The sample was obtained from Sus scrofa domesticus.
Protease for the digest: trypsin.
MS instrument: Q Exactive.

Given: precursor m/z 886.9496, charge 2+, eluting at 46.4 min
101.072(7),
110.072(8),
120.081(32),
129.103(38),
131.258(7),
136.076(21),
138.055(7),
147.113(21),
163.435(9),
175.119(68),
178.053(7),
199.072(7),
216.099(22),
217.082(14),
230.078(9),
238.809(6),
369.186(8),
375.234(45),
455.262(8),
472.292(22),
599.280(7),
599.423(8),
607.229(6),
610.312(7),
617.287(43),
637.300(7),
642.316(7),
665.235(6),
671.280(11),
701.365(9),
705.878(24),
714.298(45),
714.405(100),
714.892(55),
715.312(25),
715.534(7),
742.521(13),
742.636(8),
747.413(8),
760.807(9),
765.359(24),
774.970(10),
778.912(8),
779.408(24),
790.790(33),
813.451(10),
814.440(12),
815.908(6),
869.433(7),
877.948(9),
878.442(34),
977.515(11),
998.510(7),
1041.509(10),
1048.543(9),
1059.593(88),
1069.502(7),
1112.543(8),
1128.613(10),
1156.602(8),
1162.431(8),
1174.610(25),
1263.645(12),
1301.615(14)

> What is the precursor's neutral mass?
The calculation (m/z − 1.00728) × 2 returns 1771.885 Da.

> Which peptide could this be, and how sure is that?
  SEEPRN(+0.98)NVVFQPISR (very high, 99%)

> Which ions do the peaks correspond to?
175.12 is y_1 | 375.23 is y_3 | 472.29 is y_4 | 747.41 is y_6 | 1059.59 is y_9 | 1174.61 is y_10 | 714.41 is y_12++ | 778.91 is y_13++ | 217.08 is b_2 | 599.28 is b_5 | 714.30 is b_6 | 1301.62 is b_11 | 455.26 is y_4-NH3 | 1156.60 is y_10-H2O | 705.88 is y_12-NH3++ | 199.07 is b_2-H2O | 642.32 is b_11-H2O++ | 877.95 is p-H2O++ | 878.44 is p-NH3++ | 230.08 is int N(+0.98)N | 369.19 is int PRN(+0.98) | 101.07 is immonium Q | 120.08 is immonium F